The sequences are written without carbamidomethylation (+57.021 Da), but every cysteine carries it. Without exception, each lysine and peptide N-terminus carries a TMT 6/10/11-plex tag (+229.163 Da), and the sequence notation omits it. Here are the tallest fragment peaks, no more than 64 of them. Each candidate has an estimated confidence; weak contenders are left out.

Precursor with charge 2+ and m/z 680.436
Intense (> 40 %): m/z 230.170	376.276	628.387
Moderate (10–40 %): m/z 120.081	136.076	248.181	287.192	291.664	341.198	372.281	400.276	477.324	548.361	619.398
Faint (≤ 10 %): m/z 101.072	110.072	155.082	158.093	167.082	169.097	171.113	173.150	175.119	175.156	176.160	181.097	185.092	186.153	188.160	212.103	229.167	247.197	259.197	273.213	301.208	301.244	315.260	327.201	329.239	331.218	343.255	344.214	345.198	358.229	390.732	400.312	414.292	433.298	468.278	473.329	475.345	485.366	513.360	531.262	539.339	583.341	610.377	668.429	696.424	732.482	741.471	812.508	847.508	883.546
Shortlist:
#1 GLIDIAATK (99%)
PTMs: only the fixed ones
Formula: C56[13C]8H112N12[15N]2O17
Calculated mass: 1358.8539 Da
Observed mass: 1358.857 Da
Order not shown by the fragments: none
Annotation:
376.276  y1
477.324  y2
548.361  y3
619.398  y4
732.482  y5
847.508  y6
287.192  b1
400.276  b2
513.360  b3
628.387  b4
741.471  b5
812.508  b6
883.546  b7
358.229  y5-NH3(2+)
610.377  b4-H2O
259.197  a1
372.281  a2
485.366  a3
230.170  intact tag

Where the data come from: The sample originates from Emiliania huxleyi. The peptides come from proteins digested with trypsin. Instrument: Q Exactive HF, HCD.